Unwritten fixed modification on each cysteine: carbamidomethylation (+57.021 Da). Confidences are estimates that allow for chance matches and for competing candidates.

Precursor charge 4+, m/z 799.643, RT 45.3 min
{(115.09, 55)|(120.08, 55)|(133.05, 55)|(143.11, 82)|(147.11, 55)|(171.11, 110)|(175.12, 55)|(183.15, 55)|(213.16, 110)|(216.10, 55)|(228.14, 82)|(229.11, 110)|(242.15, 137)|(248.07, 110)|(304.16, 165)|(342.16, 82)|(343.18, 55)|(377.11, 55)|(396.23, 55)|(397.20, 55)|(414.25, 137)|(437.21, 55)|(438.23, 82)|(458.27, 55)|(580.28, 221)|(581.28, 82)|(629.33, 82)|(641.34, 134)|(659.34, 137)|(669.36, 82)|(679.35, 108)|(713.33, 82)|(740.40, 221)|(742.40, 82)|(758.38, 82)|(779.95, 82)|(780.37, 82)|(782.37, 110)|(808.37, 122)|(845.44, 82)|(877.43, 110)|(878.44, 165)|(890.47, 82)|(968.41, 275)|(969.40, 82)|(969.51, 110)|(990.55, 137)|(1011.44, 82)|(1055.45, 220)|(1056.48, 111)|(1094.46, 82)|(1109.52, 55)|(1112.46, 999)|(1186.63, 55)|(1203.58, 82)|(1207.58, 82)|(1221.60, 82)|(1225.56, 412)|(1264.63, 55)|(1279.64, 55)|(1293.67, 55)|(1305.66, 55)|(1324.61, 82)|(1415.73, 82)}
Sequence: VAAATSGTVQTSVNNIIDEVLGSCEVFEER
Est. probability: 0.90
Formula: C134H219N37O51S
Monoisotopic mass: 3194.5401 Da
Backbone bonds with an ion: 11 of 29
Precursor neutral mass: 3194.543 Da
Order not fixed by the main ion series: V1-A2, A4-T8, V9-E19, V26-E28, E29-R30
Ion assignments:
m/z 304.16: y2
m/z 679.35: y5
m/z 808.37: y6
m/z 968.41: y7
m/z 1055.45: y8
m/z 1112.46: y9
m/z 1225.56: y10
m/z 1324.61: y11
m/z 171.11: b2
m/z 242.15: b3
m/z 659.34: b8
m/z 1094.46: y9-H2O
m/z 396.23: b5-H2O
m/z 641.34: b8-H2O
m/z 740.40: b9-H2O
m/z 969.51: b11-H2O
m/z 143.11: a2
m/z 213.16: int VL
m/z 248.07: int SC
m/z 377.11: int SCE
m/z 120.08: imm. F

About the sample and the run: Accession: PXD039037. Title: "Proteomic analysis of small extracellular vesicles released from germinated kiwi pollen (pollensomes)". Organism of origin: Actinidia chinensis. Recorded for this sample: material: extracellular vesicles from pollen; treatment: germinated pollen; medium: germination medium (10% sucrose, boric acid, calcium nitrate). The digesting enzyme was trypsin. The spectra were recorded on TripleTOF 6600.